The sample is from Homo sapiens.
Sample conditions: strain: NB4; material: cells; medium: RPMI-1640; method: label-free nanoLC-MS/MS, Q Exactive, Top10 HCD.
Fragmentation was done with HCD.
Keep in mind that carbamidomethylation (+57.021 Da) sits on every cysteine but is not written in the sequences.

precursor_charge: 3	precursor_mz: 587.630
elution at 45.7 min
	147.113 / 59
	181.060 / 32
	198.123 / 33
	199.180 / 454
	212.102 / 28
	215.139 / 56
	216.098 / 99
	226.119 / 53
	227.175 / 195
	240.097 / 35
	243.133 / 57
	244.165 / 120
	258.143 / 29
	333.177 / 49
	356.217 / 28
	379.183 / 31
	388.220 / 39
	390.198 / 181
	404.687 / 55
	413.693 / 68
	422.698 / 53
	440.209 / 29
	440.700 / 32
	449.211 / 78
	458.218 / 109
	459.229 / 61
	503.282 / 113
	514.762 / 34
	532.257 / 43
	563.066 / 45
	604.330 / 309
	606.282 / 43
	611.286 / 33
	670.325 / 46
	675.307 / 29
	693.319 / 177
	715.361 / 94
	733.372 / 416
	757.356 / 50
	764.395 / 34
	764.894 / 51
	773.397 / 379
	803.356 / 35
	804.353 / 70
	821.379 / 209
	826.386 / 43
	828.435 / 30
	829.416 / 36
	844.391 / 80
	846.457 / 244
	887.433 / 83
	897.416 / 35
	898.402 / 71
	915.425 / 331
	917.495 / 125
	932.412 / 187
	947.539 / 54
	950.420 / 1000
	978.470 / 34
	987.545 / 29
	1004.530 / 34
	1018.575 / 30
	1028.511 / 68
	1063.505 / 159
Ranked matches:
* SQSRPNSSALETLGGEK - 0.99
Modified residues: none; Molecular formula: C71H121N23O29; Theoretical neutral mass: 1759.8701 Da; Explained intensity: 52%; Cleavages seen: 12 of 16; Protein match: Serine/threonine-protein kinase 10 (STK10, O94804); Residues: 448-464; Species: Homo sapiens; Residues the ladder does not order: S1-Q2, S3-R4, P5-N6, G15-E16
Peak labels:
* 147.113 = y1
* 333.177 = y3
* 390.198 = y4
* 503.282 = y5
* 604.330 = y6
* 733.372 = y7
* 846.457 = y8
* 917.495 = y9
* 1004.530 = y10
* 773.397 = y15^2+
* 216.098 = b2
* 459.229 = b4
* 670.325 = b6
* 757.356 = b7
* 379.183 = b7^2+
* 844.391 = b8
* 422.698 = b8^2+
* 915.425 = b9
* 458.218 = b9^2+
* 1028.511 = b10
* 514.762 = b10^2+
* 258.143 = y2-18
* 715.361 = y7-18
* 764.395 = y15-18^2+
* 826.386 = b8-18
* 413.693 = b8-18^2+
* 897.416 = b9-18
* 898.402 = b9-17
* 449.211 = b9-18^2+
* 887.433 = a9
* 212.102 = internal PN
* 215.139 = internal TL
* 243.133 = internal LE
* 764.894 = y15-18^2+ isotope